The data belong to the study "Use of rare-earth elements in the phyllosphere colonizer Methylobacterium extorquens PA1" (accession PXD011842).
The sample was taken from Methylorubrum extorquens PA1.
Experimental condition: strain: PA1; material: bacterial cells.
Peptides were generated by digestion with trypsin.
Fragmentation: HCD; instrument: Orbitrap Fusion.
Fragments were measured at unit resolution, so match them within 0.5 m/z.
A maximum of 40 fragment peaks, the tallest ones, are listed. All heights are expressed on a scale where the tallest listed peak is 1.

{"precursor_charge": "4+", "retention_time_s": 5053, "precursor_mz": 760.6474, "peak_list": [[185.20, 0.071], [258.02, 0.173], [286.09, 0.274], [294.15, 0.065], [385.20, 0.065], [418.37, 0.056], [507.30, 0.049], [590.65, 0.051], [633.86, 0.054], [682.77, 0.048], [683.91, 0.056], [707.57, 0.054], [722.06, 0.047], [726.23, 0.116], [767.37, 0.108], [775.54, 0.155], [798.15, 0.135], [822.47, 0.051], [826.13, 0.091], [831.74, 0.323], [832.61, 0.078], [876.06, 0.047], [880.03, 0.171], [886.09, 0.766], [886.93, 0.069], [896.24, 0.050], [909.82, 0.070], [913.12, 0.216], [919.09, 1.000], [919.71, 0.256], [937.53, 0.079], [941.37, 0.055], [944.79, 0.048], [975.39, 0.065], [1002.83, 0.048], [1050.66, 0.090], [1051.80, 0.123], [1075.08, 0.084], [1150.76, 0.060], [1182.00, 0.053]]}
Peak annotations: y2 = 294.15, y4 = 507.30, y7 = 822.47, y8 = 937.53, y9 = 1050.66, y13^2 = 726.23, y14^2 = 775.54, y17^2 = 896.24, y22^3 = 798.15, y24^3 = 886.09, y25^3 = 919.09, b3 = 286.09, b4 = 385.20, b20^2 = 1051.80, a3 = 258.02, y23^3 or y15^2 = 831.74, y25-H2O^3 or y25-NH3^3 = 913.12
Proposed peptide: N[+0.9840]GIVYTLDRTDGALVSANKLDDTVNVFK (highly likely)
Mods: deamidation on N1 | Chemical formula: C133H215N35O46 | Monoisotopic mass: 3038.5560 Da | Intensity explained: 68% | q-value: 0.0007 | Measured neutral mass: 3038.560 Da